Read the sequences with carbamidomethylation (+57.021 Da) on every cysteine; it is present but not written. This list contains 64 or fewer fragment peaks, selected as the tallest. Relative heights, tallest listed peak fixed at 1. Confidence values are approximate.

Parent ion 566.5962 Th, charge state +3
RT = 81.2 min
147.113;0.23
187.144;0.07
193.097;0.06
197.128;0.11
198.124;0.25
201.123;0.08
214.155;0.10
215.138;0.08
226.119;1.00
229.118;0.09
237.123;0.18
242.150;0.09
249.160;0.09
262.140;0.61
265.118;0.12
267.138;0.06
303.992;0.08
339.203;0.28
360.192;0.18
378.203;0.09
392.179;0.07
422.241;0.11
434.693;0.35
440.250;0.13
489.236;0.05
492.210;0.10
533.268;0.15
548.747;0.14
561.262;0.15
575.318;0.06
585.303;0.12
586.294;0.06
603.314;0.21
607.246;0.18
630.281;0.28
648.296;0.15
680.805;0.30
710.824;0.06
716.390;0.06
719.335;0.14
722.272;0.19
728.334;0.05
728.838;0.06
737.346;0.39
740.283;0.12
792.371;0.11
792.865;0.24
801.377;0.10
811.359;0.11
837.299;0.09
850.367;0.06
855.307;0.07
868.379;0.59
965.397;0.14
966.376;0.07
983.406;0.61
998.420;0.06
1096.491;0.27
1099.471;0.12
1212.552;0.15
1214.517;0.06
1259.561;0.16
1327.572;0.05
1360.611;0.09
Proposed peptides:
- ERCLRDGCLFEDK (fairly confident, 90%)
Modified residues: only the fixed ones
Elemental formula: C69H112N22O24S2
Calculated monoisotopic mass: 1696.7661 Da
Cleavages seen: 5 of 12
Protein: Calpain 14 (CAPN14, A0AAA9TYB7)
Protein positions: 35-47
Species: Bos taurus
Observed mass: 1696.767 Da
What each peak is:
y1	147.113
y2	262.140
y6	811.359
y7	868.379
y7^2	434.693
y8	983.406
y8^2	492.210
y7-H2O	850.367
y8-H2O	965.397
y8-NH3	966.376

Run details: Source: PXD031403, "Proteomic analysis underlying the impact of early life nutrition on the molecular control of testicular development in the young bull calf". Source species: Bos taurus. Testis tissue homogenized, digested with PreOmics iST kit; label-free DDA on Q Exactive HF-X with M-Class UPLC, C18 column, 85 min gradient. Digestion: trypsin. Fragmentation type: HCD.